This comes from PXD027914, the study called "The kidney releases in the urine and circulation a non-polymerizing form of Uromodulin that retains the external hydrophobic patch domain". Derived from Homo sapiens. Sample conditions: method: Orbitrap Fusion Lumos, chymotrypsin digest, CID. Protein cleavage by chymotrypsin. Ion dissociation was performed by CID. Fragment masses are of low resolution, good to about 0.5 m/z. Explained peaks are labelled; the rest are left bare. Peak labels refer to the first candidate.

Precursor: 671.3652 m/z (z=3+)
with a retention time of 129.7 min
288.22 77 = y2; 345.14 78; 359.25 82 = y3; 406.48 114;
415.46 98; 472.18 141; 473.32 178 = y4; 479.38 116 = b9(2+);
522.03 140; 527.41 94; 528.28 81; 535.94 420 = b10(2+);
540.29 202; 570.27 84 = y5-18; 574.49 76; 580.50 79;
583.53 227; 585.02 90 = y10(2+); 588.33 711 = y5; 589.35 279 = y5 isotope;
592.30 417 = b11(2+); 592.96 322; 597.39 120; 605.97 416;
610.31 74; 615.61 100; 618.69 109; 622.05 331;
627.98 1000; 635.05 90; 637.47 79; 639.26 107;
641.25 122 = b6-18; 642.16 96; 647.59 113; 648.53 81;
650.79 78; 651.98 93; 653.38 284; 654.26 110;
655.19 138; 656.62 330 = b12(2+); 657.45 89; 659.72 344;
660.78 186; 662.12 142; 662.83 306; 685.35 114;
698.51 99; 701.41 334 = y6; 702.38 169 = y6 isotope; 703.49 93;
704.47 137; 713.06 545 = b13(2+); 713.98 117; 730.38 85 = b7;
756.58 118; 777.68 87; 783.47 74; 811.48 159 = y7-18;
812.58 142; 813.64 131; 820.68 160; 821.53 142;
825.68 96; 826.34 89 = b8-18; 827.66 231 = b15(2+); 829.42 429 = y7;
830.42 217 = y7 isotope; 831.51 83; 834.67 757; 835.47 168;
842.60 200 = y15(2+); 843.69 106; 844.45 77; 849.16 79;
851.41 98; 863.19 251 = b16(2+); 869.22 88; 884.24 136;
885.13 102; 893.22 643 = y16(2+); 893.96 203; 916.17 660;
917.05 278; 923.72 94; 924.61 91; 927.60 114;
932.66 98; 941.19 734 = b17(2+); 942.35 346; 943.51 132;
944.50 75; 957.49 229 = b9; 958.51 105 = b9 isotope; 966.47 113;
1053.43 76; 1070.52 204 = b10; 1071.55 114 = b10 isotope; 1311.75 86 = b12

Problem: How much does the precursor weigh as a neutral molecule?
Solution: That works out to 2011.074 Da: (m/z − 1.00728) × 3.

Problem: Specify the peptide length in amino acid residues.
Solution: A total of 18 residues.

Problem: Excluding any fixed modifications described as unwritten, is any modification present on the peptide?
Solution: Negative.

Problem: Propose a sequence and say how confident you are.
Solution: NLTTDNANILLQIDNARL, very high

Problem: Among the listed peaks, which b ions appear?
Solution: b7, b9, b10, b11, b12, b13, b15, b16 and b17.

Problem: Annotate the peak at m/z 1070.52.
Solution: Peak at m/z 1070.52, assigned b10: the first 10 residues (NLTTDNANIL), charge 1+.